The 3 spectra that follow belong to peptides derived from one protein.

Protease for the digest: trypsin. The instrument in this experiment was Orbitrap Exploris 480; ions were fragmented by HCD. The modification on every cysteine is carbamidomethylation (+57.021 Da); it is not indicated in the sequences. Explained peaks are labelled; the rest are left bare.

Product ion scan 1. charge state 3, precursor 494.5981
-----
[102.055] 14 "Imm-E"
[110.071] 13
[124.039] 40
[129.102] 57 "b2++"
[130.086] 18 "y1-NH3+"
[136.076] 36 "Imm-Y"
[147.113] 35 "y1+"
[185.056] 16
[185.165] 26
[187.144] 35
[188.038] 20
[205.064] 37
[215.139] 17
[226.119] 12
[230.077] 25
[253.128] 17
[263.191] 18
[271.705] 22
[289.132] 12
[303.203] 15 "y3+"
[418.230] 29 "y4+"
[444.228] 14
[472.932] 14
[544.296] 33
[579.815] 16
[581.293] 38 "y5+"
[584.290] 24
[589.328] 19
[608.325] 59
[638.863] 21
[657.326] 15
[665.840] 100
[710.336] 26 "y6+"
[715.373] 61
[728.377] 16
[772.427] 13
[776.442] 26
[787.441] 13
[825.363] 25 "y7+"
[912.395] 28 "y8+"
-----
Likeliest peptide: KKLTVSDEYN(+0.98)GVK - confident

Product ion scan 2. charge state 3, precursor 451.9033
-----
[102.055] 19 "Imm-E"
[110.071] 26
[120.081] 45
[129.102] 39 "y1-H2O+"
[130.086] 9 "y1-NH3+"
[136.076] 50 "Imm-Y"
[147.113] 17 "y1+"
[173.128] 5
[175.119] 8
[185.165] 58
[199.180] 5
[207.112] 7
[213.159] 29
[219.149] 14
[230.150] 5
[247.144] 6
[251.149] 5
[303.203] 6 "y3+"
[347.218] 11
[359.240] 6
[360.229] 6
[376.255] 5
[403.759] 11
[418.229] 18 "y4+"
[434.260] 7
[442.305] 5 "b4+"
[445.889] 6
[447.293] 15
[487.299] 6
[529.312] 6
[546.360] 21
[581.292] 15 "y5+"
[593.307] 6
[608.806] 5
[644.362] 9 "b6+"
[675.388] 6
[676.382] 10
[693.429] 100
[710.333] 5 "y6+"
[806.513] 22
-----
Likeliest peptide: KLTVSDEYN(+0.98)GVK - confident

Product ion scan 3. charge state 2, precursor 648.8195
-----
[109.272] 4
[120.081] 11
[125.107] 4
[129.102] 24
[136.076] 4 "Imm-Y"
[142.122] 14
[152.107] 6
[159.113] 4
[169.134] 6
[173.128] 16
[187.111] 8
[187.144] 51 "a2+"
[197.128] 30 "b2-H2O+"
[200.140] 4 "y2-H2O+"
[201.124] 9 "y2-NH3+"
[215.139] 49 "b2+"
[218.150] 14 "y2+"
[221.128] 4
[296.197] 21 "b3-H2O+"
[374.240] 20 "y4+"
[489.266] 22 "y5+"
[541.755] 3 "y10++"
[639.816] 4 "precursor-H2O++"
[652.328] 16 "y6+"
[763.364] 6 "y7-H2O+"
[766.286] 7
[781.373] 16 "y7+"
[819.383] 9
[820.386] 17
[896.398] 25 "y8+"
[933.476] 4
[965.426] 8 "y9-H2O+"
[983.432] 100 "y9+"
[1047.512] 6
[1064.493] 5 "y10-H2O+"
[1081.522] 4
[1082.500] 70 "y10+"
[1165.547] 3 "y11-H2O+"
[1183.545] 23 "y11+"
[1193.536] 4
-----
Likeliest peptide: LTVSDEYN(+0.98)GVKA - confident

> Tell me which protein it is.
Large ribosomal subunit protein bL34 (rpmH, A0A139KUG8, Bacteroides intestinalis).

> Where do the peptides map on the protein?
KKLTVSDEYNGVK (40-52), KLTVSDEYNGVK (41-52), LTVSDEYNGVKA (42-53).

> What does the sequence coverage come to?
covered=14; length=53 residues; coverage=26%